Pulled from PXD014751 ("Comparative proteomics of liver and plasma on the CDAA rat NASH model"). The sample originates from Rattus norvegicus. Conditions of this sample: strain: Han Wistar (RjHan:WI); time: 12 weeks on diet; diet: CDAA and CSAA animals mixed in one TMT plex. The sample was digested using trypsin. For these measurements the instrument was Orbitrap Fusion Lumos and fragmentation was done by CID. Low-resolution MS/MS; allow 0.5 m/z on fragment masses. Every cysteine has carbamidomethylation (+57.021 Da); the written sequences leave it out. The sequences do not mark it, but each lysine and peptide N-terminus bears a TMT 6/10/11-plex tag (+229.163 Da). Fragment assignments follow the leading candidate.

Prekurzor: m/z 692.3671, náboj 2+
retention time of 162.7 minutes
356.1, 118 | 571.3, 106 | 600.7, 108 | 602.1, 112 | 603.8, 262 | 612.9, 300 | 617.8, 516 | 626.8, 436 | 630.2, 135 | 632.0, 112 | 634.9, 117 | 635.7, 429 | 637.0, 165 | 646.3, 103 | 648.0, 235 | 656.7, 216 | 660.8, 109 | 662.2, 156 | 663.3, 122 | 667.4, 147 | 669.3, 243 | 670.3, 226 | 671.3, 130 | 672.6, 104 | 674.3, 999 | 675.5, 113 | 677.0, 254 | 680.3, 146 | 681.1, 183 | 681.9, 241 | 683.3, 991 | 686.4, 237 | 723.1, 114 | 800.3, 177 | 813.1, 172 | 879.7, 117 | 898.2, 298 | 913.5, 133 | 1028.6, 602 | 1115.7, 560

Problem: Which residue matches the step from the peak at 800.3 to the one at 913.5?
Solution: Subtraction gives 113.2, which matches the residue mass of leucine or isoleucine (L/I) (113.1).

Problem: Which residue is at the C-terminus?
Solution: Leucine or isoleucine, symbol L/I.

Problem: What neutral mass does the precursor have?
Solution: Subtract 1.00728 from the m/z and multiply the result by 2: 1382.720 Da.

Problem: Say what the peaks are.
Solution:
y3 +SHL	356.1
b3 +EVL	571.3
b4 +D	686.4
b5 +N	800.3
b6 +L	913.5
b7 +D	1028.6
b8 +S	1115.7
b9^2 +H	626.8
y6-H2O	680.3
precursor-H2O^2	683.3

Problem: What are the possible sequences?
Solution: EVLDNLDSHL
Confidence: confident
Other candidates: none close

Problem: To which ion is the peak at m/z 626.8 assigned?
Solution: mz=626.8; ion=b9^2; description=the first 9 residues (EVLDNLDSH), charge 2+

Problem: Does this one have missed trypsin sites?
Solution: None were missed.